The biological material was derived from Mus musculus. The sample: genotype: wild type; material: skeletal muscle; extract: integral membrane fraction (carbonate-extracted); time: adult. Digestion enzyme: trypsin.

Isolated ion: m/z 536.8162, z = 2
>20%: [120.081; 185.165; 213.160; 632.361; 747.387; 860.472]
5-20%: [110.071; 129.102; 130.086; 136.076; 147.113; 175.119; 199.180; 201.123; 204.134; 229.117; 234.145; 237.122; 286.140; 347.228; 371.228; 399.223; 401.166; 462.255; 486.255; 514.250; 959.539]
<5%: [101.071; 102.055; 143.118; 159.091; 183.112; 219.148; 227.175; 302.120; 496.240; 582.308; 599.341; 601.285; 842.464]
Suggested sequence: IVIDGIDISK, almost certain, 99%
Formula: C48H85N11O16
Calculated monoisotopic mass: 1071.6176 Da
Mass error: +0.3 ppm
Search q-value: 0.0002
Measured neutral mass: 1071.618 Da
Residues whose order the peaks leave open: G5-I6
Assigned peaks: 185.165 a2 | 860.472 y8 | 213.160 b2 | 747.387 y7 | 632.361 y6 | 129.102 y1-H2O | 401.166 internal DGID | 286.140 internal IDG | 462.255 y4 | 234.145 y2 | 147.113 y1 | 959.539 y9 | 347.228 y3 | 229.117 internal ID | 201.123 internal IS | 130.086 y1-NH3 | 399.223 internal IDGI | 183.112 internal IS-H2O | 842.464 y8-H2O